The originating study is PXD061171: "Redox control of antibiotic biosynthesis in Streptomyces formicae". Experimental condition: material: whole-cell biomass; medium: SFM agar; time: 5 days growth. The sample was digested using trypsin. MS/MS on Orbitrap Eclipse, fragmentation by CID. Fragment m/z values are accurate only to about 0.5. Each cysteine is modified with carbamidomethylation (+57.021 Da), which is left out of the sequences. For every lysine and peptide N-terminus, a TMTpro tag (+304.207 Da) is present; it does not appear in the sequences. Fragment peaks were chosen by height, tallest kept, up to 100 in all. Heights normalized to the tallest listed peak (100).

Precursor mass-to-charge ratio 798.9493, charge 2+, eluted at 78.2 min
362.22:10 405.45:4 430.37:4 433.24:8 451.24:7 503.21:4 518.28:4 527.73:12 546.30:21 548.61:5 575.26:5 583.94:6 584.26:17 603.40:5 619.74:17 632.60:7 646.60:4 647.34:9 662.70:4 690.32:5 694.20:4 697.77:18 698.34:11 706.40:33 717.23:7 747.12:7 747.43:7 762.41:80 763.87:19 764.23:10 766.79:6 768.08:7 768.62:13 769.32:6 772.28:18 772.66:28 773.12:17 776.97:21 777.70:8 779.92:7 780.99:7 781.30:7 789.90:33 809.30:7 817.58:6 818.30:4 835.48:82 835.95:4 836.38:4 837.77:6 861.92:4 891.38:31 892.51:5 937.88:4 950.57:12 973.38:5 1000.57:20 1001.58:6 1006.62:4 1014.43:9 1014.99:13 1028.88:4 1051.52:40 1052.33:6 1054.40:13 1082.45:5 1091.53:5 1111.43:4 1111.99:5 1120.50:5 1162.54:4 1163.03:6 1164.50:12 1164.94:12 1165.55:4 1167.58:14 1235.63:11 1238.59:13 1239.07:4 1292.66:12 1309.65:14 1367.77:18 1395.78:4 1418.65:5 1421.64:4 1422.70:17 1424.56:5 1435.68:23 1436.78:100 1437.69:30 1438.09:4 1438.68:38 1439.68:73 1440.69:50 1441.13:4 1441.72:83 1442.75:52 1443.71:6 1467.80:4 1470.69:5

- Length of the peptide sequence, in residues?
  The peptide has 12 residues.

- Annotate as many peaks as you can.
  y7 = 835.48, b5 = 762.41, y9 = 1051.52, y6 = 706.40, p-H2O^2 = 789.90, b6 = 891.38, b3 = 546.30, b11 = 1422.70, b8 = 1167.58, b10 = 1309.65, b9 = 1238.59, b7 = 1054.40, y8 = 950.57, y10 = 1164.50, y11 = 1235.63, b1 = 362.22, b4 = 647.34, b2 = 433.24, y9 M+1 = 1052.33, b6 M+1 = 892.51, y4 = 430.37, a3 = 518.28

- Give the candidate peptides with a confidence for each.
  {"GAITDEYLAAIR": "confident"}

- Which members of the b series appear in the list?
  b1, b2, b3, b4, b5, b6, b7, b8, b9, b10 and b11.

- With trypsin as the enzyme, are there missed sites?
  The peptide contains none.

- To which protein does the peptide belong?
  Luciferase-like protein (KY5_6589c, A0A291QJA2), residues 145 to 156.